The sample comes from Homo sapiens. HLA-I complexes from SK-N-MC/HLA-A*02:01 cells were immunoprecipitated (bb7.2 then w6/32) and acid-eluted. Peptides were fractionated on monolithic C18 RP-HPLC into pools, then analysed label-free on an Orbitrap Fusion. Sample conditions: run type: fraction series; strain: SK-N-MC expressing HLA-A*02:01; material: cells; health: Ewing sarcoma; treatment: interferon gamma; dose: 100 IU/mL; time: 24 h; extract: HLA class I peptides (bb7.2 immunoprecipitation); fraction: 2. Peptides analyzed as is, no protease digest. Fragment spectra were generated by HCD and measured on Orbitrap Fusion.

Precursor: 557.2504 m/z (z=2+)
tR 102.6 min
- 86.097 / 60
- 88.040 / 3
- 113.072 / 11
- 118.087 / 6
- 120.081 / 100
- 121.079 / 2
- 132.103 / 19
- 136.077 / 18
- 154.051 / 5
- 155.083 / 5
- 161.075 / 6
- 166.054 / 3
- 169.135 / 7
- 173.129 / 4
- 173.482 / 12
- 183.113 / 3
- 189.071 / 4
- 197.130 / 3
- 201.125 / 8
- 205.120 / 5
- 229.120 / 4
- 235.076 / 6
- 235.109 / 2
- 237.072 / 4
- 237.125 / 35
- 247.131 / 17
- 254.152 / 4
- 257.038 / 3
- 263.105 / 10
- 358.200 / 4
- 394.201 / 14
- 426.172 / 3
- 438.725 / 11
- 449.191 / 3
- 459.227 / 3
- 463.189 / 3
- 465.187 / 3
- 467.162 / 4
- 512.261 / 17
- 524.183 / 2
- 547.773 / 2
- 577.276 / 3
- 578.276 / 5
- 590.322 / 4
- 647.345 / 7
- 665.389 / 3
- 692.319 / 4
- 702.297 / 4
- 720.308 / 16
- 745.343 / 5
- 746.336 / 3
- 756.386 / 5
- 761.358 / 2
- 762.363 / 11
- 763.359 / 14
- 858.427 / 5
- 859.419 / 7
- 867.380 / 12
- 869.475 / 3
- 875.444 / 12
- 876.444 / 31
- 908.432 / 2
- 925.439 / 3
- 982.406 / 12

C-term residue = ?
That is leucine or isoleucine (L/I).

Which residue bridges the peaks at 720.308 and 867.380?
For a gap of 147.072, the match is phenylalanine (F), with residue mass 147.068.

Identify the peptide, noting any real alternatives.
GMYDGPVFDL [0.99]

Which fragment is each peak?
86.097	Imm-L/I
88.040	Imm-D
120.081	Imm-F
132.103	y1
136.077	Imm-Y
155.083	int. GP
161.075	a2
169.135	int. PV-CO
189.071	b2
197.130	int. PV
229.120	y2-H2O
235.109	int. FD-CO
247.131	y2
254.152	int. GPV
263.105	int. FD
394.201	y3
459.227	int. PVFD
467.162	b4
524.183	b5
590.322	y5
647.345	y6
702.297	b7-H2O
720.308	b7
867.380	b8
925.439	y8
982.406	b9

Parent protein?
Dihydropyrimidinase-related protein 3 (DPYSL3, Q14195), residues 497 to 506.

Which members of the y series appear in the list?
y1, y2, y3, y5, y6 and y8.